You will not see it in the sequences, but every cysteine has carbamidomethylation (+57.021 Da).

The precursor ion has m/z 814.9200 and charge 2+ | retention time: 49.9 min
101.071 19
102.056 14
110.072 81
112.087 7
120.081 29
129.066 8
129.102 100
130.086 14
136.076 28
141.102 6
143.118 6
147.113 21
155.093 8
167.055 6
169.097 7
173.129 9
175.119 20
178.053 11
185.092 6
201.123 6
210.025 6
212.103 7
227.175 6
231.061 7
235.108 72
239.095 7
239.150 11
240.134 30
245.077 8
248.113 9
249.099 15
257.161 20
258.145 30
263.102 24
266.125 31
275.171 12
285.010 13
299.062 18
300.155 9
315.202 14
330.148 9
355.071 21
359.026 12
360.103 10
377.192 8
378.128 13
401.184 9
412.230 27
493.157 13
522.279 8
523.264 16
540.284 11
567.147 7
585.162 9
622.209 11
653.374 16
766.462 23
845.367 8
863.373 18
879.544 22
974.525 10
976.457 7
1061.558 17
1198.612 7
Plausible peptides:
* DFDDEKILIQHQK - 0.99
Mods: none
Elemental formula: C72H113N19O24
Error: +3.0 ppm
Share of listed intensity explained: 65%
Backbone bonds with an ion: 11 of 12
Protein's organism: Homo sapiens
Neutral mass: 1627.825 Da
Stretches of unproven order: D1-F2
Marked peaks:
101.07: immonium Q
102.06: immonium E
110.07: immonium H
120.08: immonium F
129.10: y1-18
130.09: y1-17
147.11: y1
227.18: internal IL
231.06: internal DD
235.11: a2
245.08: internal DE
257.16: y2-18
258.15: y2-17
263.10: b2
266.13: internal QH
275.17: y2
360.10: internal DDE
378.13: b3
412.23: y3
493.16: b4
522.28: y4-18
523.26: y4-17
540.28: y4
622.21: b5
653.37: y5
766.46: y6
845.37: b7-18
863.37: b7
879.54: y7
976.46: b8

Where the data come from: The sample was prepared from Homo sapiens. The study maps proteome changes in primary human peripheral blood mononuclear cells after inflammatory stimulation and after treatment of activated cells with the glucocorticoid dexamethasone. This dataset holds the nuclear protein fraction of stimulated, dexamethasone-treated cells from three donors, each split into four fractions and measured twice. Recorded for this sample: material: peripheral blood mononuclear cells; treatment: inflammatory stimulation plus dexamethasone; extract: nuclear proteins; method: Q Exactive LC-MS/MS. The protein sample was treated with trypsin for digestion. Fragmentation was carried out by HCD.